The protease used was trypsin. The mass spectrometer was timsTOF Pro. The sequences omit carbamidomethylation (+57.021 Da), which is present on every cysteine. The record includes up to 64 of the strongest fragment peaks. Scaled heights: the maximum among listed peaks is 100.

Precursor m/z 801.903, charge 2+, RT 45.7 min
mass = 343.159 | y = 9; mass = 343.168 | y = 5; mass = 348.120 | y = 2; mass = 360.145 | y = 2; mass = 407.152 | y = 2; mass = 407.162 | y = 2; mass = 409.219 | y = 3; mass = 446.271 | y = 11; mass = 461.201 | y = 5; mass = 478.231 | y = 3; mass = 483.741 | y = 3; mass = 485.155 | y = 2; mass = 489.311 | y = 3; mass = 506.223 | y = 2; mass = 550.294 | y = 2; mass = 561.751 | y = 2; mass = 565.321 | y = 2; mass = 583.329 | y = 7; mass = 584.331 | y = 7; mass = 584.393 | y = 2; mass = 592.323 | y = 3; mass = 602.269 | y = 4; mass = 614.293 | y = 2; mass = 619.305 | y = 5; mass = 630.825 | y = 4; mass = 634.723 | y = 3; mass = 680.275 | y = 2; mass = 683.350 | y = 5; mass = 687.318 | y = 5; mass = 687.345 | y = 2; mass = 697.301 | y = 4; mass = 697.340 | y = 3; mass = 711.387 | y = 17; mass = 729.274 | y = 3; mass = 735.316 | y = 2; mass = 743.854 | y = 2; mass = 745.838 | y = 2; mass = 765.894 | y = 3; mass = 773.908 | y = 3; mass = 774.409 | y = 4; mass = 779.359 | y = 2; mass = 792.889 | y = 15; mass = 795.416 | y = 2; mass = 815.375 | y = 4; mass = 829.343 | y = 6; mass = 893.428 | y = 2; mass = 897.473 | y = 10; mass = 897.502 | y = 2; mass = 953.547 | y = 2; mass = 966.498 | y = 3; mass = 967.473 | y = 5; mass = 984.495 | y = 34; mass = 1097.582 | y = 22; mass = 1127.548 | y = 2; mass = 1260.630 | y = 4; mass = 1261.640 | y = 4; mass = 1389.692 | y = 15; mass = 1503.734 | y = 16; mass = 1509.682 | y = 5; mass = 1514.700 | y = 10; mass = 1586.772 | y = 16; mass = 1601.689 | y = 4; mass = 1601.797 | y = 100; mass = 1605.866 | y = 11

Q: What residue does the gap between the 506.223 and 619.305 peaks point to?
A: Observed difference: 113.082. Matching residue: leucine or isoleucine (L/I). Residue mass: 113.084.

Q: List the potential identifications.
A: VNEYLSWQHSAIR
Confidence: confident, 99%

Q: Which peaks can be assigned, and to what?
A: 343.159 -> b3; 407.152 -> internal NEY; 409.219 -> internal HSAI; 446.271 -> y4; 478.231 -> a4; 483.741 -> y8-H2O++; 506.223 -> b4; 565.321 -> y5-H2O; 583.329 -> y5; 619.305 -> b5; 630.825 -> y10++; 711.387 -> y6; 743.854 -> y12-NH3++; 792.889 -> parent-H2O++; 897.473 -> y7; 966.498 -> y8-H2O; 967.473 -> y8-NH3; 984.495 -> y8; 1097.582 -> y9; 1260.630 -> y10; 1261.640 -> y10 isotope; 1389.692 -> y11; 1503.734 -> y12

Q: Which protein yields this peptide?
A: glutathione transferase (LOC113064100, A0A6P6M3K3, Carassius auratus), residues 112 to 124 (shared; other genes: 3).

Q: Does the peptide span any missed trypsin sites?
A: No, none.

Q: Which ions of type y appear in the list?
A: y4, y5, y6, y7, y8, y9, y10, y11 and y12.